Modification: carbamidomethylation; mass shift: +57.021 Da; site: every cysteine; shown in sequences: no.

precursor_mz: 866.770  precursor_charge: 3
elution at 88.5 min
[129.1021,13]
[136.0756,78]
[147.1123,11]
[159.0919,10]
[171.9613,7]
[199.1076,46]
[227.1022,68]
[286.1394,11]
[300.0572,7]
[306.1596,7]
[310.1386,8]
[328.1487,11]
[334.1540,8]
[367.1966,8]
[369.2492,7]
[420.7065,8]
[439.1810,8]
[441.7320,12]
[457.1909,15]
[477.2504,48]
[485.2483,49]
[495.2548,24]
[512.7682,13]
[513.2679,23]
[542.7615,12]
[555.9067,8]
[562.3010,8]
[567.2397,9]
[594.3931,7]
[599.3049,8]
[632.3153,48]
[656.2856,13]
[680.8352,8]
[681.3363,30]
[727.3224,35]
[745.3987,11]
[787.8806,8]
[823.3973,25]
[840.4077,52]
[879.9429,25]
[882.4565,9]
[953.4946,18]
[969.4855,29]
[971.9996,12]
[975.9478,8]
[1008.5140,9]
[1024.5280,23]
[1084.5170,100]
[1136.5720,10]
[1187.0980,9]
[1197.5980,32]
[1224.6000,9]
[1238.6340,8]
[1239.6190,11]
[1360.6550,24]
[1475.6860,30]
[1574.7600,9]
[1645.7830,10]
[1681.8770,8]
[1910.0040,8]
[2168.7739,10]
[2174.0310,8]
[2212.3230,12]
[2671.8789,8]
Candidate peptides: unidentified

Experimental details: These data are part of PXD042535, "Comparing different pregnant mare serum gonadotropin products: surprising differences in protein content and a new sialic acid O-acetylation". The sample analysed here came from Equus caballus. Peptides were generated by digestion with trypsin. Acquisition was done on Q Exactive.